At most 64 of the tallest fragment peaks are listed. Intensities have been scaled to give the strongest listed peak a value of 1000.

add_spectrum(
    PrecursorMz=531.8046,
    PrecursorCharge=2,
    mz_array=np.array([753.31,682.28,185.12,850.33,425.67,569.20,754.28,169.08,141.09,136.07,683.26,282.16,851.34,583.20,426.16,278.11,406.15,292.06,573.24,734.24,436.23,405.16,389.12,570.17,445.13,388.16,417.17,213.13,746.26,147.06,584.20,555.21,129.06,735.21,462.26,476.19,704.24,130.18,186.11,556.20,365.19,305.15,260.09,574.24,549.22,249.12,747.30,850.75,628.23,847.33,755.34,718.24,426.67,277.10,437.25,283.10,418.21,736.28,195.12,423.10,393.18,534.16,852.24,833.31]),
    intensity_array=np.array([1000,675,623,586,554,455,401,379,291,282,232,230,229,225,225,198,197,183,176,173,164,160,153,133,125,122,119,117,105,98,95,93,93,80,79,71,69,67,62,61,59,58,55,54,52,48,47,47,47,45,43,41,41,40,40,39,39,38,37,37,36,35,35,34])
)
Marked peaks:
- 147.06: y1 +K
- 278.11: y2 +M
- 406.15: y3 +Q
- 569.20: y4 +Y
- 682.28: y5 +L
- 753.31: y6 +A
- 850.33: y7 +P
- 425.67: y7^2
- 213.13: b2 +LV
- 129.06: y1-H2O
- 260.09: y2-H2O
- 388.16: y3-H2O
- 389.12: y3-NH3
- 833.31: y7-NH3
- 195.12: b2-H2O
- 292.06: b3-H2O
- 476.19: b5-H2O
- 185.12: a2
- 282.16: a3
- 136.07: immonium Y
- 570.17: y4 M+1
- 683.26: y5 M+1
- 754.28: y6 M+1
ID: LVPALYQMK
Probability: 99%
Other possibilities: n/a
Mods: none
Calculated mass: 1061.5943 Da
Precursor error: +0.3 ppm
Bonds covered: 7 of 8
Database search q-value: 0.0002
Organism: Trichodesmium erythraeum
Observed mass: 1061.595 Da

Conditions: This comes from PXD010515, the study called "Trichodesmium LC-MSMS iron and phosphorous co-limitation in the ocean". Sample: Trichodesmium erythraeum IMS101. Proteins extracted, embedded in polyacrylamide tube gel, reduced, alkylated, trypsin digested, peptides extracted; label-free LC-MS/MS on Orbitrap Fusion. The sample: strain: IMS101. Enzymatic digestion was performed using trypsin. Acquired on Orbitrap Fusion. Fragment masses are of low resolution, good to about 0.5 m/z.